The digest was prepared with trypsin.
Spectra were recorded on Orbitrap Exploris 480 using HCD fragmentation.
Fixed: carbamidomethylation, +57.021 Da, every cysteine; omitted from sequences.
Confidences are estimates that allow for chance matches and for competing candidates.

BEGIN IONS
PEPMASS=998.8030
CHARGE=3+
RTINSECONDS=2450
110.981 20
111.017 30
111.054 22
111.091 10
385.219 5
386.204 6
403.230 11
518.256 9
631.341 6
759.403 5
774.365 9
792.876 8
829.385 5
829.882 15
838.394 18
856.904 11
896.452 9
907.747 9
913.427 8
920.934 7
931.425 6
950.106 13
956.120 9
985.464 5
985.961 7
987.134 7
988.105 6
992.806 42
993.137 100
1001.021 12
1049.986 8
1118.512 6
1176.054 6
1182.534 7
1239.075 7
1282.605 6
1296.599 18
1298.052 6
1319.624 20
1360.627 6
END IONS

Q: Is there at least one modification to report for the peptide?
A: None.

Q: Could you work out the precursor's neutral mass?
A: From (m/z − 1.00728) × 3 we get 2993.387 Da.

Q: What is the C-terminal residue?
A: Lysine [K].

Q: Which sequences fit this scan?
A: EKDRDFSVGVADQHQQEEHQLDQQK
Confidence: 0.99

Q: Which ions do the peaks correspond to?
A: {"385.219": "y3-H2O", "386.204": "y3-NH3", "403.230": "y3", "518.256": "y4", "631.341": "y5", "759.403": "y6", "774.365": "y12 2+", "792.876": "b14 2+", "829.385": "y13-H2O 2+", "829.882": "y13-NH3 2+", "838.394": "y13 2+", "856.904": "b15 2+", "896.452": "y7", "920.934": "b16 2+", "931.425": "y15 2+", "985.464": "b17 2+", "985.961": "b17 2+ isotope", "992.806": "prec-H2O 3+", "993.137": "prec-NH3 3+", "1049.986": "b18 2+", "1118.512": "b19 2+", "1176.054": "y20 2+", "1182.534": "b20 2+", "1239.075": "b21 2+", "1282.605": "y10", "1296.599": "b22 2+", "1319.624": "b12", "1360.627": "b23 2+"}

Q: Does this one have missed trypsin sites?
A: 2 missed: after K2 and R4.

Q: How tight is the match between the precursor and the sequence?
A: m/z (calc) = 998.8027; error = +0.3 ppm.

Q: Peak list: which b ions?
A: b12, b14, b15, b16, b17, b18, b19, b20, b21, b22 and b23.